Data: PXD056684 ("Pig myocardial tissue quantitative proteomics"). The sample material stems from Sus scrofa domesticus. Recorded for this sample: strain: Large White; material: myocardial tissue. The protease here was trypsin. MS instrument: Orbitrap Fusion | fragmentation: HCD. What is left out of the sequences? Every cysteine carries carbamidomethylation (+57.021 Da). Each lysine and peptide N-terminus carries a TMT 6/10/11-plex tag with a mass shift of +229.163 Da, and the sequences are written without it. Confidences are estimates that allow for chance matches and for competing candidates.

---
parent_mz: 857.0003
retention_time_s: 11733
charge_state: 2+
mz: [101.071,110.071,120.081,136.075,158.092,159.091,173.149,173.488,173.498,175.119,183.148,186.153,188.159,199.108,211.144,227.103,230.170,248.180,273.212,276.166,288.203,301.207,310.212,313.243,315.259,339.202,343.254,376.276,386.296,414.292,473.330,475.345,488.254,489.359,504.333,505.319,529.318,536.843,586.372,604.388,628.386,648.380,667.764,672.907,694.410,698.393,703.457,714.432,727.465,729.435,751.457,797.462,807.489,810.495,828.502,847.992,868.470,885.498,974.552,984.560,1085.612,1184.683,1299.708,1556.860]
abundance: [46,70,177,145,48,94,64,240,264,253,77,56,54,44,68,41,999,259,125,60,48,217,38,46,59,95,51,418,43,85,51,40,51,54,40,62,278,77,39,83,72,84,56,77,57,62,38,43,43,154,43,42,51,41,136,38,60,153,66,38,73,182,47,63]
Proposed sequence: AIDVTVPLQCLVR
P(correct): 99%
Other possibilities: none close
Modifications: only the fixed ones | Calculated monoisotopic mass: 1711.9858 Da | Mass error: +0.2 ppm | Share of listed intensity explained: 48% | Cleavages seen: 7 of 12 | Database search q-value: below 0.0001
Matched peaks:
175.119 → y1
885.498 → y7
984.560 → y8
1085.612 → y9
1184.683 → y10
1299.708 → y11
301.207 → b1
414.292 → b2
529.318 → b3
628.386 → b4
729.435 → b5
828.502 → b6
158.092 → y1-NH3
868.470 → y7-NH3
698.393 → y12-NH3++
810.495 → b6-H2O
273.212 → a1
386.296 → a2
847.992 → precursor-H2O++
310.212 → internal VPL
339.202 → internal PLQ
101.071 → imm. Q
230.170 → cleaved tag